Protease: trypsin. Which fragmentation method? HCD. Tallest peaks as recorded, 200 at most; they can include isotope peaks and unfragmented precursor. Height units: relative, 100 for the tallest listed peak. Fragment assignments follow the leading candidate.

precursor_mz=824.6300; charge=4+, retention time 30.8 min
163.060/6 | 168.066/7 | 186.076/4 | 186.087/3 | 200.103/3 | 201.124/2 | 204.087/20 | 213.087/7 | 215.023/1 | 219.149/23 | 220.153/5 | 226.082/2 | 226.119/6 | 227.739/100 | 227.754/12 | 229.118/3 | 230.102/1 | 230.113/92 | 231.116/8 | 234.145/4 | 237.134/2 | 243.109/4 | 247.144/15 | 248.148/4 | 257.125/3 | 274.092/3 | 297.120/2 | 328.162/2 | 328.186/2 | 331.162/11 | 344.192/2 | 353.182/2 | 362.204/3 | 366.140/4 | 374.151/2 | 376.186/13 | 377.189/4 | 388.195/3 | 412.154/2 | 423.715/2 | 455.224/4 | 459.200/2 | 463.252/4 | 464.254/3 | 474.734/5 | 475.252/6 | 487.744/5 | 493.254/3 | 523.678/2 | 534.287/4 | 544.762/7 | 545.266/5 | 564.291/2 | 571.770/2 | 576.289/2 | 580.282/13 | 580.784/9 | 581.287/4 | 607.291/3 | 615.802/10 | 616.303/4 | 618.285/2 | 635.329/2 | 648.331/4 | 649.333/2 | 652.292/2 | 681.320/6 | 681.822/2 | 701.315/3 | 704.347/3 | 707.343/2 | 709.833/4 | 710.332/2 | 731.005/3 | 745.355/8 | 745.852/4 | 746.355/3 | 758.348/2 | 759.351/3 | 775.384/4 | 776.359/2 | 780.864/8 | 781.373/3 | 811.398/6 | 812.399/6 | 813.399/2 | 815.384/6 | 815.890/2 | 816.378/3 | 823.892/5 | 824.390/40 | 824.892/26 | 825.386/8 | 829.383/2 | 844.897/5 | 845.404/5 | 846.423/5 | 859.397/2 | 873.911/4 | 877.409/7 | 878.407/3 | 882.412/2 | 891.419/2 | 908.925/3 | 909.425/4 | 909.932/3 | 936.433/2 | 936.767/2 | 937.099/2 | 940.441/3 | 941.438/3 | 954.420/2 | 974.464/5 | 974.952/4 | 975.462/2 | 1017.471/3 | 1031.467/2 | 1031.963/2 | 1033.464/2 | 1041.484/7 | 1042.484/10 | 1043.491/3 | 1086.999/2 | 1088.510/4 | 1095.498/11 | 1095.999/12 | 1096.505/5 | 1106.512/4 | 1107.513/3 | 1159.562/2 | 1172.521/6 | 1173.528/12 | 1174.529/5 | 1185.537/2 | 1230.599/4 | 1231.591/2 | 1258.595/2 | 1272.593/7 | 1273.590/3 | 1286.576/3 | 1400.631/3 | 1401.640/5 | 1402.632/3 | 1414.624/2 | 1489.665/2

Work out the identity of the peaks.
230.113 → y2
331.162 → y3
652.292 → y6
1106.512 → y10
576.289 → b5
704.347 → b6
775.384 → b7
388.195 → b7^2+
846.423 → b8
423.715 → b8^2+
487.744 → b9^2+
1088.510 → b10
544.762 → b10^2+
1159.562 → b11
580.282 → b11^2+
1230.599 → b12
615.802 → b12^2+
681.320 → b13^2+
709.833 → b14^2+
745.355 → b15^2+
780.864 → b16^2+
844.897 → b17^2+
908.925 → b19^2+
1031.467 → b21^2+
1095.498 → b22^2+
1258.595 → b25^2+
213.087 → y2-NH3
758.348 → b7-NH3
829.383 → b8-NH3
571.770 → b11-NH3^2+
607.291 → b12-NH3^2+
1400.631 → b14-H2O
1401.640 → b14-NH3
701.315 → b14-NH3^2+
1086.999 → b22-NH3^2+
200.103 → internal GAA
257.125 → internal NAA
328.162 → internal QQA
374.151 → internal MNQ
455.224 → internal QPQT
493.254 → internal HVQQ
618.285 → internal PQTQY
231.116 → y2 M+1
545.266 → b10^2+ M+1
580.784 → b11^2+ M+1
581.287 → b11^2+ M+2
616.303 → b12^2+ M+1
681.822 → b13^2+ M+1
710.332 → b14^2+ M+1
745.852 → b15^2+ M+1
746.355 → b15^2+ M+2
845.404 → b17^2+ M+1
909.425 → b19^2+ M+1
909.932 → b19^2+ M+2
1031.963 → b21^2+ M+1
1095.999 → b22^2+ M+1
1096.505 → b22^2+ M+2
1107.513 → y10 M+1
1402.632 → b14-NH3 M+1

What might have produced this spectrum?
NPHVQQAAQNAAMGAAQGAMNQPQTQYSATPN (99%)

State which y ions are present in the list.
y2, y3, y6 and y10.

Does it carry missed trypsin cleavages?
No site was missed.

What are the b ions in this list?
b5, b6, b7, b8, b9, b10, b11, b12, b13, b14, b15, b16, b17, b19, b21, b22 and b25.